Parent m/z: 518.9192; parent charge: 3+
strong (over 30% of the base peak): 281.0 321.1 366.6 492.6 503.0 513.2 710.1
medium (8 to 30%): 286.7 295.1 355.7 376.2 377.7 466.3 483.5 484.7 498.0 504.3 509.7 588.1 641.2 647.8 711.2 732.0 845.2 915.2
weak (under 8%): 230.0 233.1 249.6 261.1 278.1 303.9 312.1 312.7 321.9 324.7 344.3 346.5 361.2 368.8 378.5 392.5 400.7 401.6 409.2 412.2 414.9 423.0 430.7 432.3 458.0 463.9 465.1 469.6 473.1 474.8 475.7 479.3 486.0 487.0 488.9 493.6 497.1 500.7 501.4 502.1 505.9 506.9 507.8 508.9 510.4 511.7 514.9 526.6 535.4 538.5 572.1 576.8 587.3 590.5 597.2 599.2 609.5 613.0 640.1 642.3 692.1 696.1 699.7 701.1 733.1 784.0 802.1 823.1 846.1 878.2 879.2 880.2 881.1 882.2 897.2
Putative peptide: [TMT6plex]-NNNC[Carbamidomethyl]IPDHWR 0.99
Modifications: a TMT 6/10/11-plex tag on the N-terminus and carbamidomethylation on C4
Formula: C63[13C]4H100N21[15N]O19S
Precursor error: -0.2 ppm
Bonds covered: 5 of 9
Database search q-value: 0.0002
Protein: Low-density lipoprotein receptor-related protein 1B (Lrp1b, Q9JI18)
Protein's organism: Mus musculus
Observed mass: 1553.736 Da
Labelled peaks: 361.2 y2, 498.0 y3, 710.1 y5, 355.7 y5²⁺, 492.6 y7²⁺, 572.1 b3, 286.7 b3²⁺, 732.0 b4, 845.2 b5, 366.6 y8³⁺ or b4²⁺, 513.2 p-H2O³⁺, 711.2 y5 M+1, 733.1 b4 M+1, 846.1 b5 M+1

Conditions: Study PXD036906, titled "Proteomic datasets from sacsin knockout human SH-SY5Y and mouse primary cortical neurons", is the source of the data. Organism(s): Mus musculus. The proteins were cleaved with trypsin. Ion dissociation was performed by CID. Fragment tolerance: 0.5 m/z.